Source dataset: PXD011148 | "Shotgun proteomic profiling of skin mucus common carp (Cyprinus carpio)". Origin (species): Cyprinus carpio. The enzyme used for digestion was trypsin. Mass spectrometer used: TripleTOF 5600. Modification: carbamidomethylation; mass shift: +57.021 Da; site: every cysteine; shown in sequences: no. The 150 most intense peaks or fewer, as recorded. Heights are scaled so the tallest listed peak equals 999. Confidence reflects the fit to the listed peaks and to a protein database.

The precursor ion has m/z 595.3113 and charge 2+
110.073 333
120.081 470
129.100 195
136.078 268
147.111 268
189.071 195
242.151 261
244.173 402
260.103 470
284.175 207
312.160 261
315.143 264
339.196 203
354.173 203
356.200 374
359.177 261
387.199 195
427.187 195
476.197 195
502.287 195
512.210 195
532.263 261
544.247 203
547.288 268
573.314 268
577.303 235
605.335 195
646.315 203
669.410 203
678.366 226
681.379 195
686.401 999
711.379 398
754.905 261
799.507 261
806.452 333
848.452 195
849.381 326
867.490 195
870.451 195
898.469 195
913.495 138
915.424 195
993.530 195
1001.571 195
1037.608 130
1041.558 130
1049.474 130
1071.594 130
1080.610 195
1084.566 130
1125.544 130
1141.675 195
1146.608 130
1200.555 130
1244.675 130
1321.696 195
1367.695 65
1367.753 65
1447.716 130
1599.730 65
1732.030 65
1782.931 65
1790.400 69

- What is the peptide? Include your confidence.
  GMAMLIAAFHK [confident]

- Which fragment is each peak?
  147.111 y1+, 284.175 y2+, 502.287 y4+, 573.314 y5+, 686.401 y6+, 1001.571 y9+, 189.071 b2+, 260.103 b3+, 913.495 y8-NH3+, 110.073 immonium H, 120.081 immonium F

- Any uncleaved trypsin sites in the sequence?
  Missed sites: 0.

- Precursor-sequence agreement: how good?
  Expected m/z 595.3147; deviation -5.6 ppm.

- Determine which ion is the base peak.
  The peak at m/z 686.401 belongs to y6+, i.e. the last 6 residues (IAAFHK), charge 1+.

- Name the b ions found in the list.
  b2 and b3.